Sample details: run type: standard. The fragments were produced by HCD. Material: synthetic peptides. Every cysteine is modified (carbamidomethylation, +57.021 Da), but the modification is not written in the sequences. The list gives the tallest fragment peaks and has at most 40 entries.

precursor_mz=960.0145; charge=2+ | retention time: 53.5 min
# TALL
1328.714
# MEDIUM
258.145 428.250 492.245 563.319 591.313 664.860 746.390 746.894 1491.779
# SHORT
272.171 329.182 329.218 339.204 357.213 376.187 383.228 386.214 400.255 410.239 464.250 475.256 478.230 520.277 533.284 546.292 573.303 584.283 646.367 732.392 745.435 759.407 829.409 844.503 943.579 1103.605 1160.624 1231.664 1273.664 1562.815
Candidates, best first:
  SGLVAYPAGCVVVLFNPR - 0.99
Modifications: only the fixed ones
Theoretical neutral mass: 1918.0135 Da
Mass error: +0.5 ppm
Intensity explained: 88%
Labelled peaks: 1328.714 y12, 591.313 b6, 428.250 b5, 664.860 y12++, 746.894 y13++ iso1, 746.390 y13++, 1491.779 y13, 563.319 a6, 258.145 b3, 573.303 b6-H2O, 357.213 b4, 1562.815 y14, 646.367 y5, 410.239 b5-H2O, 386.214 y3, 400.255 a5, 745.435 y6, 272.171 y2, 1160.624 y10, 1231.664 y11, 533.284 y4, 844.503 y7, 329.218 a4, 943.579 y8, 339.204 b4-H2O, 1273.664 b13, 1103.605 y9, 759.407 b8, 584.283 int. PAGCVV